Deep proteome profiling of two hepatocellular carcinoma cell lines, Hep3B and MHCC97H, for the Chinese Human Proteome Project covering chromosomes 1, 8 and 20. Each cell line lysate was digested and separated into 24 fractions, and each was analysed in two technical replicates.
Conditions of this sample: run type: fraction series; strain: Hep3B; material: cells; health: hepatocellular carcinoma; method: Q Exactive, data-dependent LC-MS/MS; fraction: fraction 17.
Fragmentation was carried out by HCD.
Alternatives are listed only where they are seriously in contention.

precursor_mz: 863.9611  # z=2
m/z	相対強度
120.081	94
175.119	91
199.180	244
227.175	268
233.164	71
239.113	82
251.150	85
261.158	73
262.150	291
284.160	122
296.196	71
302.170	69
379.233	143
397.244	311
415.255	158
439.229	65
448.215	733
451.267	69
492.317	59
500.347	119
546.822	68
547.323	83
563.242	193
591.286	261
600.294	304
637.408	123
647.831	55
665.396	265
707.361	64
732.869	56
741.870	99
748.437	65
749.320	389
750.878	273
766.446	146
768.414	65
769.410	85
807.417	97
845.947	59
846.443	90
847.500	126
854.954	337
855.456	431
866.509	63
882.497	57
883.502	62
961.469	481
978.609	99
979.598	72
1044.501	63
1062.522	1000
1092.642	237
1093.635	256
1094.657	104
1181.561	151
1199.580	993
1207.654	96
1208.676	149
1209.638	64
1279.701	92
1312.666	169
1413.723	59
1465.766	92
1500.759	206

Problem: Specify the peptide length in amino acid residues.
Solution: The peptide has 15 residues.

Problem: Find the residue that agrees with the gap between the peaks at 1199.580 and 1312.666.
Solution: The residue mass of leucine or isoleucine (L/I) is 113.084, which matches the gap of 113.086.

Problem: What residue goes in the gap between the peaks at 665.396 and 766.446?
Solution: The residue mass of threonine (T) is 101.048, which matches the gap of 101.050.

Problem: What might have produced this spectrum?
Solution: LLSTLHTVLWDGESR, confident

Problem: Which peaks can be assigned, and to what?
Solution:
175.119: y1
199.180: a2
227.175: b2
239.113: internal-HT
251.150: internal-LH
262.150: y2
284.160: internal-LST-18
296.196: b3-18
302.170: internal-LST
397.244: b4-18
415.255: b4
439.229: internal-STLH
448.215: y4
451.267: internal-LHTV
563.242: y5
591.286: y10-18^2
600.294: y10^2
647.831: y11-18^2
665.396: b6
707.361: y12^2
741.870: y13-18^2
748.437: b7-18
749.320: y6
750.878: y13^2
766.446: b7
807.417: y14^2
847.500: b8-18
854.954: precursor-18^2
855.456: precursor-18^2 13C
961.469: y8
1044.501: y9-18
1062.522: y9
1181.561: y10-18
1199.580: y10
1279.701: b11
1312.666: y11
1413.723: y12
1465.766: b13
1500.759: y13

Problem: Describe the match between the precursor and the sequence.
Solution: The calculated m/z equals 863.9598; accordingly, the error equals +1.5 ppm.